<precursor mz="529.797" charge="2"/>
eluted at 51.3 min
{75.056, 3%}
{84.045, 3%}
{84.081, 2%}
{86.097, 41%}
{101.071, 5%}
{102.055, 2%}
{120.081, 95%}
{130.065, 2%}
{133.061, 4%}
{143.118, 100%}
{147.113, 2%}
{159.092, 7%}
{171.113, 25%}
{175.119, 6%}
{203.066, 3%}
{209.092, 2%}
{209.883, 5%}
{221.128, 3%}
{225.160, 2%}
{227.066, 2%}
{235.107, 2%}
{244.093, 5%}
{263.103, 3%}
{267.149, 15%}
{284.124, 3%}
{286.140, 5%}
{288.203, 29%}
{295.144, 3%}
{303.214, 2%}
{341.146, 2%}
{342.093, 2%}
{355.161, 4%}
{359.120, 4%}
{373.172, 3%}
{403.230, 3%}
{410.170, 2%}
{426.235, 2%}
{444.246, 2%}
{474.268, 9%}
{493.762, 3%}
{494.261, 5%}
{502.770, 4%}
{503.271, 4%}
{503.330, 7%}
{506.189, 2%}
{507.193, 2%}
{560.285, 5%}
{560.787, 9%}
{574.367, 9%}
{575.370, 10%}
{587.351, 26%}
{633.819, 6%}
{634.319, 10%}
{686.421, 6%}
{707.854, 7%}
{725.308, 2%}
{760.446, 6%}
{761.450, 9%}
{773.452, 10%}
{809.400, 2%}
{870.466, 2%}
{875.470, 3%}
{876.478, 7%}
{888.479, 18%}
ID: GIDSVLADLR
Certainty: confident
Could also be: none
PTMs: none | Elemental formula: C45H79N13O16 | Monoisotopic mass: 1057.5768 Da | Intensity explained: 50% | Backbone bonds with an ion: 8 of 9 | Neutral mass: 1057.579 Da | Order not shown by the fragments: G1-I2
Interpreted peaks: 86.097 Imm-L/I | 143.118 a2 | 171.113 b2 | 175.119 y1 | 203.066 internal-DS | 286.140 b3 | 288.203 y2 | 355.161 b4-H2O | 373.172 b4 | 403.230 y3 | 474.268 y4 | 587.351 y5 | 686.421 y6 | 773.452 y7 | 870.466 y8-H2O | 888.479 y8
Another precursor seems to contribute: GLFFDQDWASLRK (3+), giving 147.113 y1 | 303.214 y2 | 503.330 y4 | 574.367 y5 | 760.446 y6 | 875.470 y7

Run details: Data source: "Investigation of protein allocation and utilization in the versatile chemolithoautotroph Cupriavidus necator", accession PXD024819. Sample from Cupriavidus necator H16. The digest was prepared with trypsin. Precursors were fragmented using HCD; instrument: Q Exactive HF.